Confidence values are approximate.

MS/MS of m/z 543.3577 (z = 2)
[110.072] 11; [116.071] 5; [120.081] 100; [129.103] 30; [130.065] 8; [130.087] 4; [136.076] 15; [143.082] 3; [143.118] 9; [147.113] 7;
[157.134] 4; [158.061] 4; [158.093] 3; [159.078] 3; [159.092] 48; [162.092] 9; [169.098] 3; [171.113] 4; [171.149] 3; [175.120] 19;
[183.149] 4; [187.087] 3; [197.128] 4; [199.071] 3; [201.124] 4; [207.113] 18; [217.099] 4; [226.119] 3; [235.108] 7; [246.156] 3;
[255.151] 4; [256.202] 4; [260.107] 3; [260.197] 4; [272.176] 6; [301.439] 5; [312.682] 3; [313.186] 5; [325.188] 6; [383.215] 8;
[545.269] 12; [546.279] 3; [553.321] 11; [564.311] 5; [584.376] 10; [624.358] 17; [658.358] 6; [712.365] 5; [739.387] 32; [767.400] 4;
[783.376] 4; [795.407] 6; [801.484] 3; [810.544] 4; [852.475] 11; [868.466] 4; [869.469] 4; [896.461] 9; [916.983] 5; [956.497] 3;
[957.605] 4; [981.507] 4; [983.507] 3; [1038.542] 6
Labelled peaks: y1 +K at 147.113 | y2 +I at 260.197 | y5 +PNI at 584.376 | y7 +II at 810.544 | y8 +F at 957.605 | y1-H2O at 129.103 | y1-NH3 at 130.087 | int. IPN at 325.188 | immonium F at 120.081
Assignment: KFIIPNIIK, probability 0.60

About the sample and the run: Taxon: Danio rerio. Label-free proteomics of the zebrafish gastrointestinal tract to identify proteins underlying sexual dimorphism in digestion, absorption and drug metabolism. The sample: material: gastrointestinal tract. Digestion: trypsin. The spectra come from Q Exactive HF, and fragmentation was by HCD.